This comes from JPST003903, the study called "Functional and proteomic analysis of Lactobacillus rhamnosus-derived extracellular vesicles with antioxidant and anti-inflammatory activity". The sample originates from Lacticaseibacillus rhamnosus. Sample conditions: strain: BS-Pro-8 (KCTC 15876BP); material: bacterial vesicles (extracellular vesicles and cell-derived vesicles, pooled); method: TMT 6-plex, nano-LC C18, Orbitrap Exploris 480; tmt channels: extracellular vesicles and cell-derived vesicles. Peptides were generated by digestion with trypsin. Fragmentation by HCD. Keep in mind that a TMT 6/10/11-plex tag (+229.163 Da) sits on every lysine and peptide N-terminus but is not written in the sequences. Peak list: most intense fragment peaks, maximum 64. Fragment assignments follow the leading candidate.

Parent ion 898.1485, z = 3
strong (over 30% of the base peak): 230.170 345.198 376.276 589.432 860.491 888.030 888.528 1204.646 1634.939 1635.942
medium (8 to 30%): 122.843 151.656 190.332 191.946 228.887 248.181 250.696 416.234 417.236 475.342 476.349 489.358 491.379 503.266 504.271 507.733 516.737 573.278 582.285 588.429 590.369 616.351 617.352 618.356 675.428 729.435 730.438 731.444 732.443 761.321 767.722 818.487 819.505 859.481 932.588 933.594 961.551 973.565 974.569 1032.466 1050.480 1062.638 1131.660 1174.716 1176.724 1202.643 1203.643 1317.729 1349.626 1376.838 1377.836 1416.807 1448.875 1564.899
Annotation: y1 +K at 376.28; y2 +I at 489.36; y4 +GE at 675.43; y7 +TNA at 961.55; y9 +VA at 1131.66; b3 +SGE at 503.27; b8 at 1050.48; b11 +IAD at 1349.63; y5-NH3 at 729.44; b8-H2O at 1032.47; tag ion at 230.17
Interpretation: SGETEDTTIADLVVATNAGEIK - 90%
Modified residues: only the fixed ones
Mass error: +0.6 ppm
Cleavages seen: 8 of 21
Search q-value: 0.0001
Protein: Enolase (eno, A0A171JAF8)
Species: Lacticaseibacillus rhamnosus
Observed mass: 2691.424 Da